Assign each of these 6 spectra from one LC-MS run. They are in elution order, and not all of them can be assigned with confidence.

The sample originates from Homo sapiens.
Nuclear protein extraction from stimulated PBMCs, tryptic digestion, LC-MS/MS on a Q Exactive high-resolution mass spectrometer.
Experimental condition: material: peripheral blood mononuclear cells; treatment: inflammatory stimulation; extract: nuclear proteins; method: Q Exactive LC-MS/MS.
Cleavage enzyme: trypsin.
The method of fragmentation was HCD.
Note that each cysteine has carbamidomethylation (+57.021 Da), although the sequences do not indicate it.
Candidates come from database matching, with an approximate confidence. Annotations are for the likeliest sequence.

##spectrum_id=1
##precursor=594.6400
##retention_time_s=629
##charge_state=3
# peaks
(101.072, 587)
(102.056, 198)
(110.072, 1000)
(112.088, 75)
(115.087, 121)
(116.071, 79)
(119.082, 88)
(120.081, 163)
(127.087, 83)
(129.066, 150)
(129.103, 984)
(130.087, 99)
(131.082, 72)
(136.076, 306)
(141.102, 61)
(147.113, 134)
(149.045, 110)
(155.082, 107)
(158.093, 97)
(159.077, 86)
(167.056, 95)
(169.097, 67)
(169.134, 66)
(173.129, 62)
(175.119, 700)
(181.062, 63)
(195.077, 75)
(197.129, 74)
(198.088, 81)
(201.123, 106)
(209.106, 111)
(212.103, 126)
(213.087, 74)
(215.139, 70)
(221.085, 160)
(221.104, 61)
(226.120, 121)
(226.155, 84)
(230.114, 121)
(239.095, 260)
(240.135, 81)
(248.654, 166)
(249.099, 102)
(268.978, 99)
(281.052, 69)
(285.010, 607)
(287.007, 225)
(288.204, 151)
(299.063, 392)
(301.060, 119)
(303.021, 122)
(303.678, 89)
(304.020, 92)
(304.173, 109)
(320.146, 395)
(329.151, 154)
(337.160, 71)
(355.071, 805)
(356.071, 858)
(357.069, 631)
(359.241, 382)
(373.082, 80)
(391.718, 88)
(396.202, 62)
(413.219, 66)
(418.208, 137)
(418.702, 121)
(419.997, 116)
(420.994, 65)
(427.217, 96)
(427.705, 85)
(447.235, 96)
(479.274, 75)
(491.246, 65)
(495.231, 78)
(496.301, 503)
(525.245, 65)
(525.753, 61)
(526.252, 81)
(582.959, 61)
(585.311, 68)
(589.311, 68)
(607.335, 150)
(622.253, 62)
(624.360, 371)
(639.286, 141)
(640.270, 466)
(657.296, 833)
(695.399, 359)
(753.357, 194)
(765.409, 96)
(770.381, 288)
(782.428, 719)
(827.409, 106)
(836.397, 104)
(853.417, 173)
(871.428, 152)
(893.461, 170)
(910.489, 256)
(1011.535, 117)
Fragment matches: [(101.072, "a1"), (102.056, "imm. E"), (110.072, "imm. H"), (112.088, "imm. R-NH3"), (131.082, "int SA-CO"), (158.093, "y1-NH3"), (159.077, "int SA"), (175.119, "y1"), (197.129, "int IT-H2O"), (212.103, "int TQ-H2O"), (215.139, "int IT"), (230.114, "int TQ"), (248.654, "y4++"), (288.204, "y2"), (304.173, "y5-NH3++"), (320.146, "b5-H2O++"), (329.151, "b5++"), (337.160, "int AQH"), (359.241, "y3"), (391.718, "y7++"), (396.202, "b3-NH3"), (427.217, "b7-H2O++"), (427.705, "b7-NH3++"), (447.235, "y8-NH3++"), (479.274, "y4-NH3"), (491.246, "b8-H2O++"), (496.301, "y4"), (525.245, "b4-NH3"), (526.252, "b4-NH3 13C"), (607.335, "y5-NH3"), (624.360, "y5"), (639.286, "b5-H2O"), (640.270, "b5-NH3"), (657.296, "b5"), (695.399, "y6"), (753.357, "b6-NH3"), (765.409, "y7-NH3"), (770.381, "b6"), (782.428, "y7"), (853.417, "b7-H2O"), (871.428, "b7"), (893.461, "y8-NH3"), (910.489, "y8"), (1011.535, "y9")]
Likeliest peptide: QQREDITQSAQHALR picked at isotope +1 (prob. 90%)
Bond coverage: 10 of 14; Observed mass: 1780.898 Da (M+1 peak)

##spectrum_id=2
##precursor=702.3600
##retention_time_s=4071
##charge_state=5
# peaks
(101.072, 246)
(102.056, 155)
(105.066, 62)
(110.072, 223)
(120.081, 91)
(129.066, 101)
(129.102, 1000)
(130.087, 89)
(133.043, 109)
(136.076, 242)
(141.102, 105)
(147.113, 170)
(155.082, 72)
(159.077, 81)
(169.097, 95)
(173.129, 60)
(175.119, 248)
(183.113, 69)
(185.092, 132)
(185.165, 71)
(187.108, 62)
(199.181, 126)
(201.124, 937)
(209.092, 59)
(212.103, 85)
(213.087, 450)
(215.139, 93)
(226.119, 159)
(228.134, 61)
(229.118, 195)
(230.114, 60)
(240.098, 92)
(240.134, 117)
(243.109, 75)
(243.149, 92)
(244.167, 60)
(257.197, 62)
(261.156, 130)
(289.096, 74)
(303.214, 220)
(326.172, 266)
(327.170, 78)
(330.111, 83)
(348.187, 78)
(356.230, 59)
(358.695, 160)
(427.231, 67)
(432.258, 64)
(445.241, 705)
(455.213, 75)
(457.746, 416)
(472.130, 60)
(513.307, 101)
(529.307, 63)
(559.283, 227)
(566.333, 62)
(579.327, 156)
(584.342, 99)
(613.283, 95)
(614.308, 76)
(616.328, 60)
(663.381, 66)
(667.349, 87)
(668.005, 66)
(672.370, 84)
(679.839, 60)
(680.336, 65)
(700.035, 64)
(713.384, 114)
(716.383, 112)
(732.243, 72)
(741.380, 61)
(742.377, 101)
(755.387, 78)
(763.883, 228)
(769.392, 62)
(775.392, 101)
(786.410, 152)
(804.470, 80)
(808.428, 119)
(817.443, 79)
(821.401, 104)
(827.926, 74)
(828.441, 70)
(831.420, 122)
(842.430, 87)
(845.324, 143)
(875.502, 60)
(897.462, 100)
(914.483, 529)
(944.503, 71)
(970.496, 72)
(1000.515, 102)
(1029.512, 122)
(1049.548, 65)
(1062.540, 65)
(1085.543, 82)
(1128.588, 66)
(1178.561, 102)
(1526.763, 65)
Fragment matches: [(101.072, "imm. Q"), (102.056, "imm. E"), (110.072, "imm. H"), (120.081, "imm. F"), (175.119, "y1"), (201.124, "a2"), (229.118, "b2"), (303.214, "y2"), (326.172, "int PDI"), (348.187, "b6-H2O++"), (356.230, "int INK"), (358.695, "y5++"), (432.258, "y3"), (457.746, "y7++"), (566.333, "b5-H2O"), (579.327, "y4"), (584.342, "b5"), (613.283, "int PATEVD"), (679.839, "y11++"), (680.336, "y11++ 13C"), (700.035, "y18+++"), (713.384, "b6"), (716.383, "y5"), (763.883, "y13++"), (808.428, "y21+++"), (817.443, "y6"), (827.926, "y14++"), (842.430, "b7"), (897.462, "b24+++"), (914.483, "y7"), (970.496, "b8"), (1029.512, "y8"), (1049.548, "y18++"), (1128.588, "y9"), (1526.763, "y13")]
Likeliest peptide: DINKLEEQNPDIVSEKKPATEVDPTHFEKR picked at isotope +1 (prob. 45%); DINKLEEQN[Deamidated]PDIVSEKKPATEVDPTHFEKR (prob. 40%); DINKLEEQ[Deamidated]NPDIVSEKKPATEVDPTHFEKR (prob. 5%)
Observed mass: 3506.764 Da (M+1 peak)

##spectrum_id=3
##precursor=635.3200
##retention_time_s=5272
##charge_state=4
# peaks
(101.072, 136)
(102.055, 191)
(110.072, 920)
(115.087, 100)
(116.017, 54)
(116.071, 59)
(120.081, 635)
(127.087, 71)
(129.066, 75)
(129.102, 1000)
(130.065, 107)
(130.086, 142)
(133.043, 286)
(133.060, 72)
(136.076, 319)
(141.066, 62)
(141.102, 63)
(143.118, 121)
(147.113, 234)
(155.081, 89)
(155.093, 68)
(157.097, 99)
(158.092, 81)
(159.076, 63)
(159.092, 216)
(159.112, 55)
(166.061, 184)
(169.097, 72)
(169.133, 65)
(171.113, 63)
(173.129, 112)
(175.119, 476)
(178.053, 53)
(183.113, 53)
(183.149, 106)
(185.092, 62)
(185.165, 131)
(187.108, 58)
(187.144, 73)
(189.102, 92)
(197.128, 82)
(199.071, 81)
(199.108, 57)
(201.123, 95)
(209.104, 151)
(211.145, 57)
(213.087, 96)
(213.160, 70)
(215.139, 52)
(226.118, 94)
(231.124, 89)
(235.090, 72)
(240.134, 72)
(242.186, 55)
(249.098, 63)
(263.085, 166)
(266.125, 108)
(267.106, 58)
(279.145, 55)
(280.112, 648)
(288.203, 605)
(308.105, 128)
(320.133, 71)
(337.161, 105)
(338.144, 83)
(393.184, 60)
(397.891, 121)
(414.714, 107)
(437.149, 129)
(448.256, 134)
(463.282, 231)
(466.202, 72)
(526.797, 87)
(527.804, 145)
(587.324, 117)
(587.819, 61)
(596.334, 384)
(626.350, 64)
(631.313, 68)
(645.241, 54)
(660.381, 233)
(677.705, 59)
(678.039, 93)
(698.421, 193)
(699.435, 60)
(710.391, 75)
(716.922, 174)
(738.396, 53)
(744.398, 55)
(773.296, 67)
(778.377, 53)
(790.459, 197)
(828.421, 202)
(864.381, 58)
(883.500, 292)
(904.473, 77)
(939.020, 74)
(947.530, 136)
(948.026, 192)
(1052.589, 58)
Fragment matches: [(101.072, "imm. Q"), (102.055, "imm. E"), (110.072, "imm. H"), (120.081, "imm. F"), (133.043, "a1"), (158.092, "y1-NH3"), (159.092, "imm. W"), (175.119, "y1"), (183.149, "int PL-CO"), (209.104, "int AH"), (211.145, "int PL"), (242.186, "int LK"), (249.098, "int HE-H2O"), (266.125, "int HQ"), (267.106, "int HE"), (280.112, "a2"), (288.203, "y2"), (308.105, "b2"), (320.133, "int EAH-H2O"), (337.161, "int AHQ"), (338.144, "int EAH"), (397.891, "y10+++"), (437.149, "b3"), (463.282, "y8++"), (466.202, "int EAHQ"), (527.804, "y9++"), (587.324, "y10-H2O++"), (587.819, "y10-NH3++"), (596.334, "y10++"), (645.241, "b5"), (660.381, "y11++"), (677.705, "y16+++"), (678.039, "y16+++ 13C"), (698.421, "y6"), (716.922, "y12++"), (744.398, "y18+++"), (773.296, "b6"), (790.459, "y13++"), (883.500, "y14++"), (939.020, "y15-NH3++"), (947.530, "y15++"), (948.026, "y15++ 13C")]
Likeliest peptide: CFEAHQWFLKHEARPLAELR (prob. 90%)
Bond coverage: 14 of 19; Observed mass: 2537.251 Da

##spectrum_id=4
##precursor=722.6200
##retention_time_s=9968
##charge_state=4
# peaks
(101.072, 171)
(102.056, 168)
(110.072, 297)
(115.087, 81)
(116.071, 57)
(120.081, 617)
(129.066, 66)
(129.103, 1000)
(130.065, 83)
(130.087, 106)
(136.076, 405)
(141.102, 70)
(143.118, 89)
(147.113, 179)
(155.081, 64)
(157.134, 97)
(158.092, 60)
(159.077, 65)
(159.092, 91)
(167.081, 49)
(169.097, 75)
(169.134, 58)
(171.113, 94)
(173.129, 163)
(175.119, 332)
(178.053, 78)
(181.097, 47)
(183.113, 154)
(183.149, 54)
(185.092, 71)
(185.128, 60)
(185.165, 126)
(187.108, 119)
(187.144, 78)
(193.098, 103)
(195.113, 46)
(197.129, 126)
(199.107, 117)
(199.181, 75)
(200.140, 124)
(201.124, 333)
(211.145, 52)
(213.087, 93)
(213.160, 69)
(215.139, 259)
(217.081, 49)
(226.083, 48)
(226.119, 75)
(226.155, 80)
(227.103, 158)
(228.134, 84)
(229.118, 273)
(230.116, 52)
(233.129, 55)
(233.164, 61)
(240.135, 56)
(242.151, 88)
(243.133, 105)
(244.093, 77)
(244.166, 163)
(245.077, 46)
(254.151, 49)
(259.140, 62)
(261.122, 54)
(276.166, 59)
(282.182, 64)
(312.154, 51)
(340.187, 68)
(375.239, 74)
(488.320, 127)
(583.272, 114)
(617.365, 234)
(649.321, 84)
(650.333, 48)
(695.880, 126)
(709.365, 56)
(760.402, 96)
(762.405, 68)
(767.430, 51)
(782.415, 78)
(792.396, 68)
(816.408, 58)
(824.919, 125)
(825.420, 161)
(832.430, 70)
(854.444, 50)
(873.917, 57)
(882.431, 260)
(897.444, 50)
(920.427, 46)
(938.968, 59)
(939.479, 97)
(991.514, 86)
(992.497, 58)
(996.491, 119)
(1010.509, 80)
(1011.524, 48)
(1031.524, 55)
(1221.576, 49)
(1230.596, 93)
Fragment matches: [(101.072, "imm. Q"), (102.056, "imm. E"), (120.081, "imm. F"), (158.092, "y1-NH3"), (175.119, "y1"), (201.124, "a2"), (229.118, "b2"), (254.151, "b5-H2O++"), (259.140, "y2-NH3"), (276.166, "y2"), (340.187, "int PEL"), (375.239, "y3"), (488.320, "y4"), (583.272, "int PELQD"), (617.365, "y5"), (695.880, "y11++"), (760.402, "y12++"), (767.430, "b7"), (816.408, "y13-NH3++"), (824.919, "y13++"), (825.420, "y13++ 13C"), (873.917, "y14-NH3++"), (882.431, "y14++"), (938.968, "y15++"), (992.497, "b9-H2O"), (996.491, "y16++"), (1010.509, "b9")]
Likeliest peptide: LDAKPELQDLDEEFRENNIEIVTR picked at isotope +1 (prob. 90%)
Bond coverage: 13 of 23; Observed mass: 2886.451 Da (M+1 peak)

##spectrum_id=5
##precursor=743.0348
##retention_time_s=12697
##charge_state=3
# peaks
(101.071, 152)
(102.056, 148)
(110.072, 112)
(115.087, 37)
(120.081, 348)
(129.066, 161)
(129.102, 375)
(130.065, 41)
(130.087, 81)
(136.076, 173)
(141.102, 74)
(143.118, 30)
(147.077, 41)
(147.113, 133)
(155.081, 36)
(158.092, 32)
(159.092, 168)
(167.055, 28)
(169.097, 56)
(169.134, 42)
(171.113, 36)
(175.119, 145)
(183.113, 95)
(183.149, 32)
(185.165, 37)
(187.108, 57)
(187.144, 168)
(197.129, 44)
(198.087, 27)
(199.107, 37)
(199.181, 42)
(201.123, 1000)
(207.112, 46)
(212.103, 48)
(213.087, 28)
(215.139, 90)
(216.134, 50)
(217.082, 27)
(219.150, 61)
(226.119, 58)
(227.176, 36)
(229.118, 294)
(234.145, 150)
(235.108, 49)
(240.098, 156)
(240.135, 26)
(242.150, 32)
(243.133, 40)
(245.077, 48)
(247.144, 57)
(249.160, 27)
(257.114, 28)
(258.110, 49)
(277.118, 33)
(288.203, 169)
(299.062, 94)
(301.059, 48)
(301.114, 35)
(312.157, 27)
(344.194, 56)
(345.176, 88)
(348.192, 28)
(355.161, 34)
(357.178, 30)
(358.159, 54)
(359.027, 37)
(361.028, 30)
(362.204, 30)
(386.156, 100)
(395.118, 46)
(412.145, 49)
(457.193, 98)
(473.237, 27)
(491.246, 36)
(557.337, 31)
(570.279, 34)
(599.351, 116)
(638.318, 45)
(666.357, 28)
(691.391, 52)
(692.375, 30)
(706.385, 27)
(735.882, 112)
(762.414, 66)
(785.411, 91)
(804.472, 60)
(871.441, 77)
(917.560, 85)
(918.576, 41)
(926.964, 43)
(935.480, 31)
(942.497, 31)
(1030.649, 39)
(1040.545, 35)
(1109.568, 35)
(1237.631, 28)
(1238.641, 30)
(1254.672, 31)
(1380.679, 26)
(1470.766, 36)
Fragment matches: [(101.071, "imm. Q"), (102.056, "imm. E"), (120.081, "imm. F"), (129.102, "y1-H2O"), (130.087, "y1-NH3"), (147.113, "y1"), (201.123, "a2"), (216.134, "y2-H2O"), (229.118, "b2"), (234.145, "y2"), (301.114, "int QGD"), (344.194, "y3-H2O"), (345.176, "y3-NH3"), (358.159, "b3"), (362.204, "y3"), (473.237, "y4-H2O"), (491.246, "y4"), (638.318, "y5"), (692.375, "y11++"), (735.882, "y12++"), (785.411, "y13++"), (871.441, "y15++"), (926.964, "y16-NH3++"), (935.480, "y16++"), (1040.545, "y8"), (1254.672, "y10"), (1470.766, "y12")]
Likeliest peptide: DLEQGDVSETIRVFFEQSK (prob. 99%)
Bond coverage: 13 of 18; Observed mass: 2226.083 Da

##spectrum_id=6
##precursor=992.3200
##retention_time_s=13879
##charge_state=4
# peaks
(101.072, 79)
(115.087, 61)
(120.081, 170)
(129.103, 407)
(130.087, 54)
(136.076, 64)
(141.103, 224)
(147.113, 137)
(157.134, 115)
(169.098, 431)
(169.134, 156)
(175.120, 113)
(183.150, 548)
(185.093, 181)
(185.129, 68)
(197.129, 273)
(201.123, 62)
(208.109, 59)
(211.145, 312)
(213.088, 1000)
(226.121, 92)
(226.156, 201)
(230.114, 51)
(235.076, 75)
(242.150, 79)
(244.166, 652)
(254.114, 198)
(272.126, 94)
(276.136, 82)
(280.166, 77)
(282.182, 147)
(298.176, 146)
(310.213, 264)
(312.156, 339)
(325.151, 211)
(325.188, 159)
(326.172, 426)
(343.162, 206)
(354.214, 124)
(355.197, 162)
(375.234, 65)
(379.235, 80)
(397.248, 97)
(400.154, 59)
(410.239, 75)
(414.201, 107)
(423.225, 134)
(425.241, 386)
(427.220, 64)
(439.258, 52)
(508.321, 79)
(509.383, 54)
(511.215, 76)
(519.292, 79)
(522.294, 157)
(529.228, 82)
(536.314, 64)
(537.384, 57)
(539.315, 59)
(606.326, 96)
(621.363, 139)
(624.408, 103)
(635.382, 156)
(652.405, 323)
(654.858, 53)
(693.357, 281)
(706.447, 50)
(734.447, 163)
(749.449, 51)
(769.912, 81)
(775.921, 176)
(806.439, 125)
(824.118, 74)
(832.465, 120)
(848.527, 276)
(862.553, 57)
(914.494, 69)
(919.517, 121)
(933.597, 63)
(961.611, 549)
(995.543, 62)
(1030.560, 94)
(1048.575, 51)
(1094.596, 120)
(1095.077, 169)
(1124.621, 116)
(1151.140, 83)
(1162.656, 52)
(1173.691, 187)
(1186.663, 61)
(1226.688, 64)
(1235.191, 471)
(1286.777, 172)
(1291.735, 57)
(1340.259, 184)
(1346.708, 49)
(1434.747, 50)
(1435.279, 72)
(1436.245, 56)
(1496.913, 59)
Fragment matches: [(101.072, "imm. Q"), (120.081, "imm. F"), (129.103, "y1-H2O"), (130.087, "y1-NH3"), (136.076, "imm. Y"), (147.113, "y1"), (211.145, "b2-NH3"), (226.156, "y2-H2O"), (244.166, "y2"), (280.166, "int LPS-H2O"), (282.182, "int LPA"), (298.176, "int LPS"), (310.213, "int VLP"), (312.156, "int VPD"), (326.172, "int LPD"), (354.214, "y3-H2O"), (355.197, "y3-NH3"), (375.234, "b7++"), (379.235, "int PLPA"), (410.239, "int PAIQ"), (423.225, "b4-NH3"), (425.241, "int PDVL"), (427.220, "int PSLE"), (439.258, "int LPDL"), (519.292, "y4"), (522.294, "b5-NH3"), (536.314, "int PDLPL"), (539.315, "b5"), (606.326, "y5"), (621.363, "int PDVLPV"), (624.408, "a6"), (635.382, "b6-NH3"), (652.405, "b6"), (693.357, "y6"), (749.449, "b7"), (806.439, "y7"), (848.527, "b8"), (919.517, "y8"), (961.611, "b9"), (1030.560, "y18++"), (1048.575, "y9"), (1094.596, "y19++"), (1151.140, "y20++"), (1173.691, "b11"), (1186.663, "y21++"), (1226.688, "y22-NH3++"), (1235.191, "y22++"), (1286.777, "b12"), (1291.735, "y23++"), (1340.259, "y24++"), (1496.913, "b14")]
Likeliest peptide: KVPDVLPVLPDLPLPAIQANYRPLPSLELISSFQPK picked at isotope +1 (prob. 90%)
Bond coverage: 21 of 35; Observed mass: 3965.251 Da (M+1 peak)